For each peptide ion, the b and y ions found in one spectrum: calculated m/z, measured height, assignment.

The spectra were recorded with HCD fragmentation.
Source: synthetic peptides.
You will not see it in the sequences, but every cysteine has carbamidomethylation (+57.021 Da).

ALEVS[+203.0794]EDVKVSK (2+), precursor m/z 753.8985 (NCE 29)
147.11 110 <y1>
185.13 990 <b2>
234.14 480 <y2>
314.17 1000 <b3>
413.24 200 <b4>
461.31 490 <y4>
560.38 300 <y5>
675.40 110 <y6>
804.45 270 <y7>

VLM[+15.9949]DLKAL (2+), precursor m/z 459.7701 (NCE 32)
132.10 380 <y1>
203.14 160 <y2>
213.16 460 <b2>
331.23 490 <y3>
353.69 110 <y6 2+>
360.20 60 <b3>
410.24 420 <y7 2+>
444.32 240 <y4>
475.22 120 <b4>
559.34 330 <y5>
706.38 1000 <y6>
787.44 120 <b7>
819.46 270 <y7>

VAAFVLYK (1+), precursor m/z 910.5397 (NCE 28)
147.11 110 <y1>
242.15 130 <b3>
310.18 290 <y2>
389.22 1000 <b4>
423.26 700 <y3>
488.29 710 <b5>
522.33 360 <y4>
601.37 670 <b6>
669.40 180 <y5>
740.43 190 <y6>
764.43 210 <b7>

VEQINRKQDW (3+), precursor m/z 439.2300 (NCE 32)
205.10 960 <y1>
229.12 420 <b2>
320.12 490 <y2>
357.18 60 <b3>
423.71 130 <y6 2+>
480.26 320 <y7 2+>
544.29 830 <y8 2+>
576.28 130 <y4>
608.81 970 <y9 2+>
732.38 170 <y5>
846.42 1000 <y6>
959.51 680 <y7>